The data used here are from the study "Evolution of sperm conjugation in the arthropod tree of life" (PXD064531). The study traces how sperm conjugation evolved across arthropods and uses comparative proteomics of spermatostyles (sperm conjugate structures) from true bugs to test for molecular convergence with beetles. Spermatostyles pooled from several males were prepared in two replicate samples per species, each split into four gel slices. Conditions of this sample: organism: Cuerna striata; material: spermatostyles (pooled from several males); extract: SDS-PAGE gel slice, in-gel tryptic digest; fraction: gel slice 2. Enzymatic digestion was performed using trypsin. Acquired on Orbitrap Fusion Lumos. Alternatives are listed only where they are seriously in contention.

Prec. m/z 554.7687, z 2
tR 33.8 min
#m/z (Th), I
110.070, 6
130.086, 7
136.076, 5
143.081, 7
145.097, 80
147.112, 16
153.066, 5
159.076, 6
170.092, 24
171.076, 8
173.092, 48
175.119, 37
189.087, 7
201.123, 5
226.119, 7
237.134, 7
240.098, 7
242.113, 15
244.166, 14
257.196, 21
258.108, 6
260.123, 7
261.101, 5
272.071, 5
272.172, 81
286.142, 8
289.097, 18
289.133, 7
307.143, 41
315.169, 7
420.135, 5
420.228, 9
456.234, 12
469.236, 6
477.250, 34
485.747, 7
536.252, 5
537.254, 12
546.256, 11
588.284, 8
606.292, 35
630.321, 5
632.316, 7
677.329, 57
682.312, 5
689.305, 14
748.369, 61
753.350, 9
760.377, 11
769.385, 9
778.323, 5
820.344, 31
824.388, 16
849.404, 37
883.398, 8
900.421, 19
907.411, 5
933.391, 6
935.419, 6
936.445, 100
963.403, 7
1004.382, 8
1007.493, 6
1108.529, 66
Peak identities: y1 +K 147.112; y2 +C[Carbamidomethyl] 307.143; y3 +L 420.228; y4 +G 477.250; y5 +E 606.292; y6 +A 677.329; y7 +A 748.369; y8 +T 849.404; y9 +S 936.445; y10 +A 1007.493; b2 +TA 173.092; b3 +S 260.123; b8 689.305; y1-NH3 130.086; y2-H2O 289.133; y5-H2O 588.284; b3-H2O 242.113; a2 145.097; parent-NH3++ 546.256; parent 1108.529; int. AA 143.081; int. AS 159.076; int. ST-H2O 171.076; int. ST 189.087; int. AEG-H2O 240.098; int. AEG 258.108
Peptide call: TASTAAEGLC[Carbamidomethyl]K
Confidence in the match: 0.99
Modifications: carbamidomethylation on C10 | Chemical formula: C44H77N13O18S | Monoisotopic mass: 1107.5230 Da | Bonds covered: 10 of 10 | Protein: AAA+ ATPase domain-containing protein (g.36594, A0A1B6F584) | Residues: 1730-1740 | Order not shown by the fragments: none